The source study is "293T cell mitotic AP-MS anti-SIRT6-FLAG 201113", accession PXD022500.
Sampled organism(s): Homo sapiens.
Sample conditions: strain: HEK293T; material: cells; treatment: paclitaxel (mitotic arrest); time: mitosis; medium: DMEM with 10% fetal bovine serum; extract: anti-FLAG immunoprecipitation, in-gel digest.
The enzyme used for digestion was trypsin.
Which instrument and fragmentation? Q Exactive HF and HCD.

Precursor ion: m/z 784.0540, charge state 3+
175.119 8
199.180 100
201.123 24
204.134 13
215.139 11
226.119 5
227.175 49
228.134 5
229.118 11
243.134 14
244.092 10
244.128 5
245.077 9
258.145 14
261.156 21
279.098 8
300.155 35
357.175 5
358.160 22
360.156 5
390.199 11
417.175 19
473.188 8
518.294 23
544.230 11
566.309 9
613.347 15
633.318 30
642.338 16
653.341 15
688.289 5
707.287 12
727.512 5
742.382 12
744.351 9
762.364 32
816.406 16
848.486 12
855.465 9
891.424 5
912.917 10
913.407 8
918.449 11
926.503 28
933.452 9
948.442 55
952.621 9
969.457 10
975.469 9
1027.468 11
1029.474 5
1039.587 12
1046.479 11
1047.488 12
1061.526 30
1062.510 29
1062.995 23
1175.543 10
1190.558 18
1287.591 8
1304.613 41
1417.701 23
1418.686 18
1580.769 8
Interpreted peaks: 204.134 = y1 +K(cam) | 261.156 = y2 +G | 390.199 = y3 +E | 518.294 = y4 +K | 633.318 = y5 +D | 762.364 = y6 +E | 948.442 = y7 +W | 1061.526 = y8 +L | 1190.558 = y9 +E | 1304.613 = y10 +N | 1417.701 = y11 +L | 1580.769 = y12 +Y | 912.917 = y14++ +ED | 969.457 = y15++ +L | 227.175 = b2 +IL | 933.452 = b8 | 244.128 = y2-NH3 | 744.351 = y6-H2O | 1287.591 = y10-NH3 | 199.180 = a2 | 201.123 = internal DL-CO | 215.139 = internal LE-CO | 228.134 = internal LN | 229.118 = internal DL | 243.134 = internal LE | 244.092 = internal NE | 245.077 = internal ED | 258.145 = internal KE | 279.098 = internal DY | 300.155 = internal LAD | 357.175 = internal LNE | 358.160 = internal DLE | 473.188 = internal DLED
Assignment: ILADLEDYLNELWEDKEGK(cam)
Confidence in the match: moderate
Alternative assignments: -
Precursor neutral mass: 2349.140 Da